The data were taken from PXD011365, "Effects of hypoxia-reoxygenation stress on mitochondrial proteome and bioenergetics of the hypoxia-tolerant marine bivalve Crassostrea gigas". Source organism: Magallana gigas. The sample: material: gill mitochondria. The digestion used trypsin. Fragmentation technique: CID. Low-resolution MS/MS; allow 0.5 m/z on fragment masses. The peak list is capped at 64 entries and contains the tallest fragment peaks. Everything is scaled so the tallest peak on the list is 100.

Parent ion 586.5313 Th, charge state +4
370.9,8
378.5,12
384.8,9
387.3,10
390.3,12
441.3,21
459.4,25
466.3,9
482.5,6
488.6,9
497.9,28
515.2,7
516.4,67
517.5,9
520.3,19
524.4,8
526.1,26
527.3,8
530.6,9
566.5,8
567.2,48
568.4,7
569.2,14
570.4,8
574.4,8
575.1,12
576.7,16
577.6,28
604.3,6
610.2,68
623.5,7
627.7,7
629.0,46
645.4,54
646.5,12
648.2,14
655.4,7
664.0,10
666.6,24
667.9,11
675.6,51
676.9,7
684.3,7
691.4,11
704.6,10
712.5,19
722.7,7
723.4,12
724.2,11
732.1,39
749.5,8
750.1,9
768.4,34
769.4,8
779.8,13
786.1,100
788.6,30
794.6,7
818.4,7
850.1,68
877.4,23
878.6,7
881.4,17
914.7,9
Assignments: 384.8: b7(2+), 387.3: y7(2+), 441.3: y4-H2O or b8(2+), 459.4: y4, 497.9: b9(2+), 516.4: y5, 517.5: y5+i, 567.2: b14(3+), 610.2: b15(3+), 629.0: b16(3+), 645.4: y6, 646.5: y6+i, 648.2: b11(2+) or b17(3+), 655.4: b6, 675.6: y11(2+), 712.5: b12(2+), 732.1: y12(2+), 768.4: b7, 769.4: b7+i, 786.1: b13(2+), 788.6: y13(2+), 850.1: b14(2+), 881.4: b8, 914.7: b15(2+)
Putative IDs:
- THDEDGILLYHEFQEGGNIR - 99%
Modifications: none; Molecular formula: C102H151N29O35; Share of listed intensity explained: 64%; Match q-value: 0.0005; Measured neutral mass: 2342.096 Da; Stretches of unproven order: T1-G6, Y10-E12, G17-R20